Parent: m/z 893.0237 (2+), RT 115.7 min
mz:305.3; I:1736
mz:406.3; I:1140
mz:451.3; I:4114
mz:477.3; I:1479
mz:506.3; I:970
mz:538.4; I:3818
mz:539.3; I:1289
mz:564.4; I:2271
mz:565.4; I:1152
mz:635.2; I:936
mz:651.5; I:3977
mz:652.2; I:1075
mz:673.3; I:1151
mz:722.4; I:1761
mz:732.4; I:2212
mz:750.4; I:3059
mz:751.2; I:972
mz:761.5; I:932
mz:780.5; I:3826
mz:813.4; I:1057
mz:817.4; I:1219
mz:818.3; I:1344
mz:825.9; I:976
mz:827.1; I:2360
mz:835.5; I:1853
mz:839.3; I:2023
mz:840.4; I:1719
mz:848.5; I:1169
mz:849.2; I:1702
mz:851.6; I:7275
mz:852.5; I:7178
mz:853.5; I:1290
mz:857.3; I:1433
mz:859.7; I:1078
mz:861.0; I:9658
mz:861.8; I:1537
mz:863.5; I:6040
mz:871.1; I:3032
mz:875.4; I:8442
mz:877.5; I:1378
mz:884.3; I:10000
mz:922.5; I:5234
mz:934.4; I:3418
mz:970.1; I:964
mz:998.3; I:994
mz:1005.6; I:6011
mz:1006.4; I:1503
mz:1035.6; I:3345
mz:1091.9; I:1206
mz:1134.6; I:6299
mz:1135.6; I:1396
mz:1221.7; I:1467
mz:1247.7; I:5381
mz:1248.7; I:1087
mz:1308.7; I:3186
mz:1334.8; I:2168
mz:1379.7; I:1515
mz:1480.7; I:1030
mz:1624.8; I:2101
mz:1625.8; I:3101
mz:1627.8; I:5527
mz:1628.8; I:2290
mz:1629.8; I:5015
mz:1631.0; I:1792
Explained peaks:
451.3 y1 +K[+304.2071]
538.4 y2 +S
651.5 y3 +L
780.5 y4 +E
851.6 y5 +A
922.5 y6 +A
1035.6 y7 +L
1221.7 y8 +W
1308.7 y9 +S
1379.7 y10 +A
406.3 b1 +[+304.2071]-T
477.3 b2 +A
564.4 b3 +S
750.4 b4 +W
863.5 b5 +L
934.4 b6 +A
1005.6 b7 +A
1134.6 b8 +E
1247.7 b9 +L
1334.8 b10 +S
732.4 b4-H2O
722.4 a4
835.5 a5
884.3 p-H2O 2+
539.3 y2 isotope
1006.4 b7 isotope
1135.6 b8 isotope
1248.7 b9 isotope
Proposed sequence: [+304.2071]-TASWLAAELSK[+304.2071] - 99%
Modifications: a TMTpro tag on the N-terminus and a TMTpro tag on K11 | Observed mass: 1784.033 Da | Stretches of unproven order: none

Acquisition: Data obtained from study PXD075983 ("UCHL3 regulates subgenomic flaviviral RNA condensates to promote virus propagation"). The material is from Homo sapiens. Experimental condition: strain: HEK293; material: streptavidin pulldown of cell lysate; extract: biotinylated proteins (BASU proximity labelling, streptavidin enrichment); mixed conditions: ZIKV sfRNA-BoxB or control RNA motif, Zika virus or mock infection. Enzyme: trypsin. Measured on Q Exactive HF (CID). Expect fragment mass errors of up to 0.5 m/z.